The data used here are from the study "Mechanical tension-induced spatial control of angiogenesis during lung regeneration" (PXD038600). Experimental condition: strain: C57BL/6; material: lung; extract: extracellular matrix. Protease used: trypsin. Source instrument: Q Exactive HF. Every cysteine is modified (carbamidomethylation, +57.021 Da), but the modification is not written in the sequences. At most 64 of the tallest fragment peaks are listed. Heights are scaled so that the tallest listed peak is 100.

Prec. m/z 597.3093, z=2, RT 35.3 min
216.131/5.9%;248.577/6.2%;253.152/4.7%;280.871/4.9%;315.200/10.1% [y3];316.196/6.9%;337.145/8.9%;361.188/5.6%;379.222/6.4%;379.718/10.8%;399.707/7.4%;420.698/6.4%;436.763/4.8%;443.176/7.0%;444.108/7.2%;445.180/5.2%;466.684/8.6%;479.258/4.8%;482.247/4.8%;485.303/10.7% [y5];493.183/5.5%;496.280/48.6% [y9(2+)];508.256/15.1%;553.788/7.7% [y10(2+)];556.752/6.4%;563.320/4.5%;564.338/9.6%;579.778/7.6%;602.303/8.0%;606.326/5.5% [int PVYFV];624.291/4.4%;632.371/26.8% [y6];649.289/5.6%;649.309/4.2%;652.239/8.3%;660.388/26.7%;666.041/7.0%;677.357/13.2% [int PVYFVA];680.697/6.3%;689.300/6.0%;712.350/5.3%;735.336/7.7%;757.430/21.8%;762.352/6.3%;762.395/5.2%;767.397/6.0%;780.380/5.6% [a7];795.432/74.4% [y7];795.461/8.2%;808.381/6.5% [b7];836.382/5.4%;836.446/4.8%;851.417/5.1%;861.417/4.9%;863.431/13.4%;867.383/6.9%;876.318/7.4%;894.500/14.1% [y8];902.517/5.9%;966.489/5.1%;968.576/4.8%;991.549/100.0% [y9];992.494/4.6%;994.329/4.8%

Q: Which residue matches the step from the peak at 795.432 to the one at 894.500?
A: Difference 99.068, in line with valine (V) (residue mass 99.068).

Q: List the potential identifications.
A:
#1 SDPVYFVAPAK - 99%

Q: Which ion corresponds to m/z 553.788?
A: It is y10(2+) at m/z 553.788: the last 10 residues (DPVYFVAPAK), charge 2+.